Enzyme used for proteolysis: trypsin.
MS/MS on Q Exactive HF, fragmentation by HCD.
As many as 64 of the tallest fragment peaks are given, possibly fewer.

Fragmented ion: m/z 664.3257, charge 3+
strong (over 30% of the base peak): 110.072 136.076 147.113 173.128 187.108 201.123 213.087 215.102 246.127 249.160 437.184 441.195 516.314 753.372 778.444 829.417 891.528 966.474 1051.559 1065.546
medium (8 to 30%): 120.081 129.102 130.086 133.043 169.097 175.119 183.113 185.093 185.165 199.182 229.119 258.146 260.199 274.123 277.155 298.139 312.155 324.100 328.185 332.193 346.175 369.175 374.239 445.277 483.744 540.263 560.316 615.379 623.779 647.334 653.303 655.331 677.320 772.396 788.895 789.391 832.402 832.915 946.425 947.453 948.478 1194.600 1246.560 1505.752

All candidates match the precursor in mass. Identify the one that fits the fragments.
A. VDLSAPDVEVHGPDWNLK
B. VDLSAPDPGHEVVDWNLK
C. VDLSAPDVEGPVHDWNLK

A (VDLSAPDVEVHGPDWNLK). Ion matches (b and y): 17 for A, 11 for B and 13 for C.

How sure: high, 90%
Assignments: immonium H (110.072) | y1-H2O (129.102) | y1-NH3 (130.086) | y1 (147.113) | a2 (187.108) | b2 (215.102) | y2 (260.199) | int(PDV) (312.155) | b3 (328.185) | y3 (374.239) | int(PDVE) (441.195) | y8^2 (483.744) | int(PDVEV) (540.263) | y4 (560.316) | y11^2 (647.334) | int(PDVEVH) (677.320) | y13^2 (753.372) | y6 (772.396) | y14^2 (788.895) | y14^2+i (789.391) | y7 (829.417) | y15^2 (832.402) | y8-H2O (948.478) | y8 (966.474) | y9 (1065.546) | y10 (1194.600) | y13 (1505.752)
Likely also present: LYC(+57.02)IYVAIGQK, 2+, precursor 664.36. Ions: b2 (277.155) | y3 (332.193) | b3 (437.184) | y4 (445.277) | y5 (516.314) | y6 (615.379) | y7 (778.444) | y8 (891.528) | y9 (1051.559)